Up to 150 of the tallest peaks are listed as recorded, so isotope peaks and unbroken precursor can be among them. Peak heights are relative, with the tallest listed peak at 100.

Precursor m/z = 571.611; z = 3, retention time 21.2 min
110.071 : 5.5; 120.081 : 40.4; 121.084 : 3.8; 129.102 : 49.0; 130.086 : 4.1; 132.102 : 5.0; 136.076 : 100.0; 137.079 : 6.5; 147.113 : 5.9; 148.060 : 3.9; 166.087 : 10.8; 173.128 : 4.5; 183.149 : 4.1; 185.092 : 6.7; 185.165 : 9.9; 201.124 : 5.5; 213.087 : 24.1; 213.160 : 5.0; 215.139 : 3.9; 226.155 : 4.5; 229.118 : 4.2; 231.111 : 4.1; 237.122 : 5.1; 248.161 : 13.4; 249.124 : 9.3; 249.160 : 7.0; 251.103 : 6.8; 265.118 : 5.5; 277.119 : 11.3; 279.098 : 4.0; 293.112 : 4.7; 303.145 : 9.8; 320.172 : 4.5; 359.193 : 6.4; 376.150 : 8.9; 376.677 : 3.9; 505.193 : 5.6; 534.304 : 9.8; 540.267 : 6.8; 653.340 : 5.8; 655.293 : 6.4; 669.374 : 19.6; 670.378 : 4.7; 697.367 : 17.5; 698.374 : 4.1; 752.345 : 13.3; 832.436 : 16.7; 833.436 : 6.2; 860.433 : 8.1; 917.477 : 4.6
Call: YRLTYYTPDYETK (prob. 99%)
Modified residues: none
Theoretical neutral mass: 1711.8094 Da
Share of listed intensity explained: 72%
Cleavages seen: 9 of 12
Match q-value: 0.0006
Neutral mass: 1711.811 Da
Residues the ladder does not order: Y1-R2, L3-T4, Y10-E11
Assigned peaks: y1 147.11 | y2 248.16 | y4 540.27 | y5 655.29 | y6 752.35 | y6++ 376.68 | b2 320.17 | b4 534.30 | b5 697.37 | b6 860.43 | y1-H2O 129.10 | y1-NH3 130.09 | y3-H2O 359.19 | b2-NH3 303.15 | a5 669.37 | a6 832.44 | internal PD-CO 185.09 | internal PD 213.09 | internal LT 215.14 | internal TY-CO 237.12 | internal DY-CO 251.10 | internal TY 265.12 | internal DY 279.10 | internal YE 293.11 | internal PDY 376.15 | internal PDYE 505.19 | imm. Y 136.08 | imm. Y M+1 137.08 | a5 M+1 670.38 | b5 M+1 698.37 | a6 M+1 833.44

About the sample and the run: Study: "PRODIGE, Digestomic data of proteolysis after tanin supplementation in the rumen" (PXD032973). Organism of origin: Medicago x varia. The study examines how tannin supplementation affects the fate of dietary alfalfa protein along the ruminant digestive tract, using a dynamic in vitro digester under controlled conditions. Peptides and proteins released during digestion were identified by high-resolution LC-MS/MS with label-free quantitation. No protease was used to prepare these peptides.